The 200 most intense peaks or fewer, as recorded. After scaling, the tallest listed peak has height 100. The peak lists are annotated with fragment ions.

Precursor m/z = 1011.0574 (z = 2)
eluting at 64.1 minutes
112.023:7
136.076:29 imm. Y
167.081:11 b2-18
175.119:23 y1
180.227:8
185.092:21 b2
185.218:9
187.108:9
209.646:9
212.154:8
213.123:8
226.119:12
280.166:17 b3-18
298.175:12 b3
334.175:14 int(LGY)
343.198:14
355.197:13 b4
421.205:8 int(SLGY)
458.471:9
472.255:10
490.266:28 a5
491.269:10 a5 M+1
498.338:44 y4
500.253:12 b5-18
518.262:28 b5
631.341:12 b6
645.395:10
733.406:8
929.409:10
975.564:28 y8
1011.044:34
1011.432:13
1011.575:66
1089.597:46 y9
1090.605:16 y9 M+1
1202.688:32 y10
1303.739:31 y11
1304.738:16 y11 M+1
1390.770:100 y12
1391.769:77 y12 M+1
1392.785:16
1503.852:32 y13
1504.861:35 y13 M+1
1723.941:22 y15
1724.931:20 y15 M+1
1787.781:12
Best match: PSLGYISTLNSYNLPILR - 99%
Mods: none; Calculated mass: 2020.0993 Da; Precursor mass error: +0.5 ppm; Matched intensity: 73%; Bonds covered: 11 of 17; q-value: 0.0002; Observed mass: 2020.100 Da

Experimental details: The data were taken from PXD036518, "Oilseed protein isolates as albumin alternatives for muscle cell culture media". The sample: organism: Brassica napus; material: rapeseed protein isolate; extract: alkaline extraction, acid precipitation, soluble at pH 7.2, ultrafiltration 3 kDa. Protein digestion was performed with trypsin. Precursors were fragmented using HCD; instrument: Orbitrap Exploris 480.